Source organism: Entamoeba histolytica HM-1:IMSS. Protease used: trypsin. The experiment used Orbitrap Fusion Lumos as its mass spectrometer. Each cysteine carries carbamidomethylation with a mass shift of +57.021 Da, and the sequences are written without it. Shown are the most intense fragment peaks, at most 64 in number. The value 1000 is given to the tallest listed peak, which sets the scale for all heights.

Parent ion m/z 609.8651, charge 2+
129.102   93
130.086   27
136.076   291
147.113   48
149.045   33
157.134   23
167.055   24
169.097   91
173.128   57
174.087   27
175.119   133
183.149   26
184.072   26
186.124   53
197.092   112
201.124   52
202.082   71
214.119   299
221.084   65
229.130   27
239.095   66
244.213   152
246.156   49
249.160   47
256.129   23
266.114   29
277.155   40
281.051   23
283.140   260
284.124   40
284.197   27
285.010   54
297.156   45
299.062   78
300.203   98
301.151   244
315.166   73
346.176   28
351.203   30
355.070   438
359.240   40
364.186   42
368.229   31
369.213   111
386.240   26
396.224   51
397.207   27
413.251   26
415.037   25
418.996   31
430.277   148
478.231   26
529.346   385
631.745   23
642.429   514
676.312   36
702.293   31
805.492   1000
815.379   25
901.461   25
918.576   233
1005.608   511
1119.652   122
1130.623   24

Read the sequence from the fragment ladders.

Converting the precursor at m/z 609.8651 (2+) to neutral mass gives 1217.716 Da.

With water plus a proton (19.018) as the starting point, the y ladder from the C-terminus reads:
y1 175.119: +156.101 = R
y2 246.156: +71.037 = A
y3 359.240: +113.084 = L/I
y4 430.277: +71.037 = A
y5 529.346: +99.069 = V
y6 642.429: +113.083 = L/I
y7 805.492: +163.063 = Y
y8 918.576: +113.084 = L/I
y9 1005.608: +87.032 = S
y10 1119.652: +114.044 = N
Between the last y ion and the whole peptide (MH+): 99.07 = V

b ladder (N-terminus first), start = proton (1.007):
b2 214.119: +213.112 = a gap that may be G + R, or N + V (this step gives no order)
b3 301.151: +87.032 = S

So the match is VNSLYIVALAR, and its mass works out to 1217.713 Da. These steps cannot tell L from I.

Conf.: confident
Peaks accounted for:
ion	m/z
imm Y	136.076
internal SL-28	173.128
internal NS-28	174.087
y1	175.119
internal NS-18	184.072
a2	186.124
b2-17	197.092
internal SL	201.124
internal NS	202.082
b2	214.119
y2-17	229.130
y2	246.156
internal LY-28	249.160
internal LY	277.155
b3-18	283.140
b3-17	284.124
internal IVA	284.197
internal NSL-18	297.156
b3	301.151
internal NSL	315.166
internal SLY-18	346.176
y3	359.240
internal SLY	364.186
b4-18	396.224
b4-17	397.207
y4-17	413.251
y4	430.277
internal NSLY	478.231
y5	529.346
y6	642.429
y7	805.492
y8	918.576
y9	1005.608
y10	1119.652